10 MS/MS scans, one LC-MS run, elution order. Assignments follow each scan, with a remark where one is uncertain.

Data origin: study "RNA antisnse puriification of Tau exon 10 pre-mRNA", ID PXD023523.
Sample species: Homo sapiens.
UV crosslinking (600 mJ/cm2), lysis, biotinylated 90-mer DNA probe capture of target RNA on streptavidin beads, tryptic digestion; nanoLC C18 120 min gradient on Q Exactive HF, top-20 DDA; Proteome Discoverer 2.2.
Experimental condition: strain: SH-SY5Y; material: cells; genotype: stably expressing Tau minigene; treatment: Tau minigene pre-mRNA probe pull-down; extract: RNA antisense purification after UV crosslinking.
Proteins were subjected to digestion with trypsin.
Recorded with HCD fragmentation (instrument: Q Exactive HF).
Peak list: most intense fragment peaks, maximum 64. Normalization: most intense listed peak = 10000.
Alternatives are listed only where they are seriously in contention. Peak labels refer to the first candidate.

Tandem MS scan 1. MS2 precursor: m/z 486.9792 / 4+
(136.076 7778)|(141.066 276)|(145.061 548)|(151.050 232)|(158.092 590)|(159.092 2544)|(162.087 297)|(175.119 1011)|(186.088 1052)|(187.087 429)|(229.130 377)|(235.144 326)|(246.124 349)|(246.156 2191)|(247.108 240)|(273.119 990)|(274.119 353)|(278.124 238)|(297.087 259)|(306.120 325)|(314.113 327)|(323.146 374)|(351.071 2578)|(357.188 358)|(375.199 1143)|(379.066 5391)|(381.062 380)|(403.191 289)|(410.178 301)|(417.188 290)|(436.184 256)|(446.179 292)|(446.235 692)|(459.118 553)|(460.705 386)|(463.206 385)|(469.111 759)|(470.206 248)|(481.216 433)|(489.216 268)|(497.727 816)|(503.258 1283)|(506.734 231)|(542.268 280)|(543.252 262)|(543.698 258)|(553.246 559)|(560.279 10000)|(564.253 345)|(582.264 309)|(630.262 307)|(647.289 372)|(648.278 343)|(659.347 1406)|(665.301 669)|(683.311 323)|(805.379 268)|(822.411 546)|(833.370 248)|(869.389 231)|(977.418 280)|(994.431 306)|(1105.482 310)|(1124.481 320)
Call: none found
Measured neutral mass: 1943.888 Da

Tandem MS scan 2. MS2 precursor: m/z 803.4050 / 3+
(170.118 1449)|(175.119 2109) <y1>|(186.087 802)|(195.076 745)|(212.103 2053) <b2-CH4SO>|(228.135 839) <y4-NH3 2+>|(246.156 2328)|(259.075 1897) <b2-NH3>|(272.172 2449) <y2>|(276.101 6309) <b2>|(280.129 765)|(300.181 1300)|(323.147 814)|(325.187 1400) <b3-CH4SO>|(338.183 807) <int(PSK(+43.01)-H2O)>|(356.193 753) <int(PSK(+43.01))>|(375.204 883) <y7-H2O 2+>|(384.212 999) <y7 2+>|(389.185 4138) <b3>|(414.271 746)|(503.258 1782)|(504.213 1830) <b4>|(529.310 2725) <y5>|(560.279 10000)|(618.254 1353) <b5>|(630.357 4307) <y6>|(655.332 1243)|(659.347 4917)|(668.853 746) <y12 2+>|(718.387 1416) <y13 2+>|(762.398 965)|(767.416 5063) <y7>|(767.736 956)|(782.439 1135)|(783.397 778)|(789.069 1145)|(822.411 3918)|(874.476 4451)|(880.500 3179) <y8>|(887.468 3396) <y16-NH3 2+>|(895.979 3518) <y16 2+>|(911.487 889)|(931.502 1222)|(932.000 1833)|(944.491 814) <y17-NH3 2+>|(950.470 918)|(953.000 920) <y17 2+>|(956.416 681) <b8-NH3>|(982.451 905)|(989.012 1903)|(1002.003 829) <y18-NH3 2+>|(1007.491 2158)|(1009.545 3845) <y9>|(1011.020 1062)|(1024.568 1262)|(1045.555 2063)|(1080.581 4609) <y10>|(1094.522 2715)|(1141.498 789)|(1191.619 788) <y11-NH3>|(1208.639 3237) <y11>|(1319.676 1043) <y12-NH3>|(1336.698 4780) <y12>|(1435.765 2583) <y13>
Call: M(+15.99)QLDNPSK(+43.01)VQQAELHTGSLPR [good, 85%]
Precursor error: +0.7 ppm | Matched intensity: 57% | Source protein: Acetyl-CoA carboxylase 1 (ACACA, Q13085) | Measured neutral mass: 2407.193 Da

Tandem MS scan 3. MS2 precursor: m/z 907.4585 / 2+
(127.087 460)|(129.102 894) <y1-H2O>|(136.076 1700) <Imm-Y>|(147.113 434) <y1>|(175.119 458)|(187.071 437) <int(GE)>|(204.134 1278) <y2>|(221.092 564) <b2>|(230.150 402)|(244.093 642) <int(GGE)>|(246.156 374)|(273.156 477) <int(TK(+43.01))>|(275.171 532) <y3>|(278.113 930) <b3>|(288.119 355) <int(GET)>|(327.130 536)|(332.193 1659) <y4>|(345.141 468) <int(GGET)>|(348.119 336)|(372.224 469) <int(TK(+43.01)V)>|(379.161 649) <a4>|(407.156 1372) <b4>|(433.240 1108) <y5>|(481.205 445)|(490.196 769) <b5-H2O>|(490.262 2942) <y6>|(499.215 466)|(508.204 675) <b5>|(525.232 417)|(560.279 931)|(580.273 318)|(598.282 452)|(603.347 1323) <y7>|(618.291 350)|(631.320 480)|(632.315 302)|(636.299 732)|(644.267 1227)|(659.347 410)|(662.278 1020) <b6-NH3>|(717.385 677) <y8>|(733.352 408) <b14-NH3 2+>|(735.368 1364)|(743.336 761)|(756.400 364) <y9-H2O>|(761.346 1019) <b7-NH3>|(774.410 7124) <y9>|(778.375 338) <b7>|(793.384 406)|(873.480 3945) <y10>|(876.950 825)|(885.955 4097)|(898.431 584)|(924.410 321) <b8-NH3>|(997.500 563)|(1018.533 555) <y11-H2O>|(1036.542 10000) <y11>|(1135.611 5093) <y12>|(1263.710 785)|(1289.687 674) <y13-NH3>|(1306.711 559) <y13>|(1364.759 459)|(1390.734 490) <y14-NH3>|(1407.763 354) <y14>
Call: YGGETK(+43.01)VYVGNLGTGAGK [good, 90%]
Precursor error: +1.0 ppm | Matched intensity: 74% | Source protein: Serine/arginine-rich splicing factor 7 (SRSF7, Q16629) | Measured neutral mass: 1812.902 Da

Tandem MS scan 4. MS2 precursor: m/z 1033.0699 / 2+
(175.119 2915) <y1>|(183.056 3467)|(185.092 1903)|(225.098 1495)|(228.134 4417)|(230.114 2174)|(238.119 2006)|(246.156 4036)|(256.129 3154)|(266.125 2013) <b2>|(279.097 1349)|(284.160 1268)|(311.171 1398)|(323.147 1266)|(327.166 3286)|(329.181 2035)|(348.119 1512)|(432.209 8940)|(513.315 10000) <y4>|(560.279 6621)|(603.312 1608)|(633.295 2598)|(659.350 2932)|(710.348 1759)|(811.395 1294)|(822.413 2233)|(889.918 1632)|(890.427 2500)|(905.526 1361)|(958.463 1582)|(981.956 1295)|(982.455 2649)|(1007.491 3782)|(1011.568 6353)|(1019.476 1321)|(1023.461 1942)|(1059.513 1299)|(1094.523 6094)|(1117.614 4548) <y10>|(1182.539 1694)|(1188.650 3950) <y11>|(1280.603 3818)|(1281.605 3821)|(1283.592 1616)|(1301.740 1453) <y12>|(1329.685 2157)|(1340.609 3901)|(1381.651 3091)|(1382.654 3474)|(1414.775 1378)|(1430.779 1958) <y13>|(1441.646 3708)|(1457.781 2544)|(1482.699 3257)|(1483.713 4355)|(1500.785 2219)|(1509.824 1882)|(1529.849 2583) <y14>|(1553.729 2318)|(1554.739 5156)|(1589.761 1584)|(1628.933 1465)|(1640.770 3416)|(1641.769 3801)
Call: HQK(+43.01)VVEIAPAAHLDPQLR [tentative, 40%]
Measured neutral mass: 2064.125 Da

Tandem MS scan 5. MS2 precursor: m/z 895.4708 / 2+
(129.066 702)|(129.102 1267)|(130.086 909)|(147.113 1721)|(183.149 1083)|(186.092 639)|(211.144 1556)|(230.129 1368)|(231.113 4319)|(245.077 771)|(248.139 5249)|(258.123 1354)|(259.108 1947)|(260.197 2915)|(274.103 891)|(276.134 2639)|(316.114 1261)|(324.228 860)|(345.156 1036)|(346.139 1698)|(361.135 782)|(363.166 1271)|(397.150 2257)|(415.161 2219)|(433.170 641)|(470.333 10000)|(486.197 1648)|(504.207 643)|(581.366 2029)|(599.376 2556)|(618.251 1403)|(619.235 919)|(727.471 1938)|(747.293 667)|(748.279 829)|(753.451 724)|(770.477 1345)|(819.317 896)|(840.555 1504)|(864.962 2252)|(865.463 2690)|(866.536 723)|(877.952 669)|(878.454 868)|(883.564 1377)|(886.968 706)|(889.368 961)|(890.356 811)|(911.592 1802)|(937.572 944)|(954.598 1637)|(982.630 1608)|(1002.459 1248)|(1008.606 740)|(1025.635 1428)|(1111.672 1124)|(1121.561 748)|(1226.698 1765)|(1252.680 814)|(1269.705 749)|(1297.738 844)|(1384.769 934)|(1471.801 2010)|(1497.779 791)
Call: no reliable match
Measured neutral mass: 1788.927 Da

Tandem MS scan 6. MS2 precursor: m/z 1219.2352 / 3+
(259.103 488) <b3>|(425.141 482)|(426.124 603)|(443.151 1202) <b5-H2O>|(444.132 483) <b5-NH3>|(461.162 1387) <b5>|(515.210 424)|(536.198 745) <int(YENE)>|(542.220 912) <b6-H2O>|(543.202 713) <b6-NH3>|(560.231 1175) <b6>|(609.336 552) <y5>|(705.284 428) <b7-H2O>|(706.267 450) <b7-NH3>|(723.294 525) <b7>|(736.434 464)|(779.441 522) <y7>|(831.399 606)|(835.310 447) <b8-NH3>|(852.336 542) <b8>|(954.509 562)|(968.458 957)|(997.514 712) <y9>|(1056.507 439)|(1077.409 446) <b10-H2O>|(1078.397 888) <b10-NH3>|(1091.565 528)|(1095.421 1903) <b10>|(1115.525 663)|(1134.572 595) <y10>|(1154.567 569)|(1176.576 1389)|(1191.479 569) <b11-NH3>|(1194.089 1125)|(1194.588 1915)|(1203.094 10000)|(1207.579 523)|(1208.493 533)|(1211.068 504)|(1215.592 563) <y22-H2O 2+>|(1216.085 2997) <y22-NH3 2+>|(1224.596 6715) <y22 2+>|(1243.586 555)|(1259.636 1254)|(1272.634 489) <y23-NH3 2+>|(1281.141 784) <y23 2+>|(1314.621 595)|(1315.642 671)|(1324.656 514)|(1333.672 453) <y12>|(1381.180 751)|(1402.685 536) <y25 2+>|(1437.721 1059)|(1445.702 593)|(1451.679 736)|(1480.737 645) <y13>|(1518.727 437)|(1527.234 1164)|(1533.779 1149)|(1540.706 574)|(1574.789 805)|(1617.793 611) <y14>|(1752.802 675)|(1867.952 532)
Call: SGNSDVYENEIPGGQYTNLHFQAHSMGLGSK(+43.01)FK [speculative, 35%]
Measured neutral mass: 3654.684 Da

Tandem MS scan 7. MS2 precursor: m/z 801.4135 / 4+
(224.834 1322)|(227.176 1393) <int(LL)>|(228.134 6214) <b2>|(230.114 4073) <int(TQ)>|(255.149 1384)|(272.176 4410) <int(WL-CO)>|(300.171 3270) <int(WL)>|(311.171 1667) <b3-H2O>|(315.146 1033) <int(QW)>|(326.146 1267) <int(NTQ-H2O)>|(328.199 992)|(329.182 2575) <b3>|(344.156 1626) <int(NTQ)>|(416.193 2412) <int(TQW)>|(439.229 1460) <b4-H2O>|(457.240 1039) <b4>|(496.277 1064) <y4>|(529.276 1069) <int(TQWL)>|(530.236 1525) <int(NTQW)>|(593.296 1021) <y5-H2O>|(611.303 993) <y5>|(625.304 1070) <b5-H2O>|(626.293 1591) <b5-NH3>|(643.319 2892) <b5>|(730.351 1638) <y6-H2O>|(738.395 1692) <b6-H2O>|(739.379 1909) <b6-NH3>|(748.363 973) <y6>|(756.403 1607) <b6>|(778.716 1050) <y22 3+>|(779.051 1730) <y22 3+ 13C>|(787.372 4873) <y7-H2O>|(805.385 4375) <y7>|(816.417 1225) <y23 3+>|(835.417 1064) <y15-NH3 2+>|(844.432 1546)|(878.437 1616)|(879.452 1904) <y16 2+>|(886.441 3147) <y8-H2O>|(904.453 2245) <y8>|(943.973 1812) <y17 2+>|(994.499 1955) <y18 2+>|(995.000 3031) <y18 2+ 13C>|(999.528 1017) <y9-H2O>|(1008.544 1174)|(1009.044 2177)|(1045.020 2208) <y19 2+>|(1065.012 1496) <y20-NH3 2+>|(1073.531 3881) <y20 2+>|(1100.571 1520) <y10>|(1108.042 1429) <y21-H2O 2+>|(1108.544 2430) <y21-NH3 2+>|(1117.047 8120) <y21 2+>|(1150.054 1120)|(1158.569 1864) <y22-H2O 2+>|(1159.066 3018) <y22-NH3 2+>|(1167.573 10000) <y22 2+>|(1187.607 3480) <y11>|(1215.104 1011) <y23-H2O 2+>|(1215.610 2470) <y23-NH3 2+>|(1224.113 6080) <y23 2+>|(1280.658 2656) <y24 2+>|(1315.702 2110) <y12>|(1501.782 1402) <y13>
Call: INTQWLLTSGTTEANAWKST(-18.01)LVGHDTFTK [tentative, 50%]; INTQWLLTSGTTEANAWKSTLVGHD(-18.01)TFTK [speculative, 15%]; INTQWLLTSGTTEANAWKS(-18.01)TLVGHDTFTK [speculative, 10%]
Measured neutral mass: 3201.625 Da

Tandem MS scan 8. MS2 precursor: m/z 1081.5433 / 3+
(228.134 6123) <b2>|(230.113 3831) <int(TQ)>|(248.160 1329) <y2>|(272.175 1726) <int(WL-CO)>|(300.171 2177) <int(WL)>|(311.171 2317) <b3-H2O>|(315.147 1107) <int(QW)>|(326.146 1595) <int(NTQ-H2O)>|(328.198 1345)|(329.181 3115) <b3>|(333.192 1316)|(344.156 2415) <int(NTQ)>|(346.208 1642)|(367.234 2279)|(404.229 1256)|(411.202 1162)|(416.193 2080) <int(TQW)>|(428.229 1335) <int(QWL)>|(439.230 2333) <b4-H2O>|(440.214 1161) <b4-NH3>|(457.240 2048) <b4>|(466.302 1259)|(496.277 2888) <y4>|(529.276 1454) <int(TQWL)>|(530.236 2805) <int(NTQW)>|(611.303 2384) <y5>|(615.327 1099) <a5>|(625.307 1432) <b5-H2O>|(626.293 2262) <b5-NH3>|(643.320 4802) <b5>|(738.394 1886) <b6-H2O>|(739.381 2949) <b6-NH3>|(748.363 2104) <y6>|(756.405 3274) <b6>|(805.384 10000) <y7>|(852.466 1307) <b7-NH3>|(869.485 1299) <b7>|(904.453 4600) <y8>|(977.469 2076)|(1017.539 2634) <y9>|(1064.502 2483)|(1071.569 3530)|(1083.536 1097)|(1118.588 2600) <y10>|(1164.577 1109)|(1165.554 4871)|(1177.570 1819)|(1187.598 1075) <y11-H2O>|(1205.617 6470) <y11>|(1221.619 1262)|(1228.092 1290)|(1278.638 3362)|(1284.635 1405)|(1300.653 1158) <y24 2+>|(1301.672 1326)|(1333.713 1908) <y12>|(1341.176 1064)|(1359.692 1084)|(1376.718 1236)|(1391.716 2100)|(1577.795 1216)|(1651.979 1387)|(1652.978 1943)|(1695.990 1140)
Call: INTQWLLTSGTTEANAWKSTLVGHDTFTK with a sodium ion in place of a proton (+21.982 Da); the site is not settled [good, 90%]
Source protein: Streptavidin (P22629) | Measured neutral mass: 3241.608 Da

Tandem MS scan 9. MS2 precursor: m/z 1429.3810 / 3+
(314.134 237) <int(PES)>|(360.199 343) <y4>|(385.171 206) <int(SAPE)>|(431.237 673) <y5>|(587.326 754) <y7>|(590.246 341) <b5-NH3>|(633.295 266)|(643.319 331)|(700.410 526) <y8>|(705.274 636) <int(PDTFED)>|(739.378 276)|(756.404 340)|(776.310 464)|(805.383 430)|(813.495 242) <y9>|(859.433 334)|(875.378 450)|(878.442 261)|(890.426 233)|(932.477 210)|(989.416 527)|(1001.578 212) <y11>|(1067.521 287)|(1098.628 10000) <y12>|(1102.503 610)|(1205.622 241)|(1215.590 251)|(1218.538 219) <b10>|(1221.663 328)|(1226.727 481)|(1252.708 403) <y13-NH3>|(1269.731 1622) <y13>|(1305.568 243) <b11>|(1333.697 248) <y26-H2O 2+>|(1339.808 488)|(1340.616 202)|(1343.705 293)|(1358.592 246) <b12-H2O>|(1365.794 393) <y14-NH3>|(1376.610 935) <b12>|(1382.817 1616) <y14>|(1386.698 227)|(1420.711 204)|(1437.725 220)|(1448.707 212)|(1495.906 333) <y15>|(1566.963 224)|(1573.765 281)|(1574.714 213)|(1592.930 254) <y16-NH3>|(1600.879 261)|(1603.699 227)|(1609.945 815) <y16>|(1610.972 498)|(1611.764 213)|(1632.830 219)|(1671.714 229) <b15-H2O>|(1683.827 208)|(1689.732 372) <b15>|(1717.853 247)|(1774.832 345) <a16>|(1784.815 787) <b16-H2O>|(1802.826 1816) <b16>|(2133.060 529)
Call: IDSYQEPFTHSAPESIPDTFEDAVNILK(+43.01)PSTIIGVAGAGR [tentative, 40%]
Measured neutral mass: 4285.121 Da

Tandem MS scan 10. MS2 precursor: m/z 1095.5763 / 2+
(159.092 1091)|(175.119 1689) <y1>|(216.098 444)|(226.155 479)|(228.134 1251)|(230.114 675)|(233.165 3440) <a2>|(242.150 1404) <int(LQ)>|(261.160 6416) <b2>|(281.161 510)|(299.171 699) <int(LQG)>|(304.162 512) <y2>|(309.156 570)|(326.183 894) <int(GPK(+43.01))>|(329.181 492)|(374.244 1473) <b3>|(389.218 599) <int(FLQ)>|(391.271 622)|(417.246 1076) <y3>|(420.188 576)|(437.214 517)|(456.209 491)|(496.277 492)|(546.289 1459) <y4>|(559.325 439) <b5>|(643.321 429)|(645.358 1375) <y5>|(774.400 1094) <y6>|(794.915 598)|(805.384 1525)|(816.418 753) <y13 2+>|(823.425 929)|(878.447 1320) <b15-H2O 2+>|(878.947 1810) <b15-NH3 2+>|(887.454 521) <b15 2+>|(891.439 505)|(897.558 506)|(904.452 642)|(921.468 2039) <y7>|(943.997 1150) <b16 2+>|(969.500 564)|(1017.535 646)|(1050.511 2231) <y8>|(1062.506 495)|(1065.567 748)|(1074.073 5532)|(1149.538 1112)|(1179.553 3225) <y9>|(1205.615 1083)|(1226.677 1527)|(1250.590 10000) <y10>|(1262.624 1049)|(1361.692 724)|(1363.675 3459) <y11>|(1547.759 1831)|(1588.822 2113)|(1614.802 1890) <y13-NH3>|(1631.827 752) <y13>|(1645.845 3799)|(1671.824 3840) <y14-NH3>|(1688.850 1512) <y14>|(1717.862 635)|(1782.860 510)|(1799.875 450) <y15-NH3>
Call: LFLQGPK(+43.01)IAEEFEVELER [good, 90%]
Precursor error: +0.6 ppm | Matched intensity: 62% | Source protein: Pyruvate carboxylase, mitochondrial (PC, P11498) | Measured neutral mass: 2189.138 Da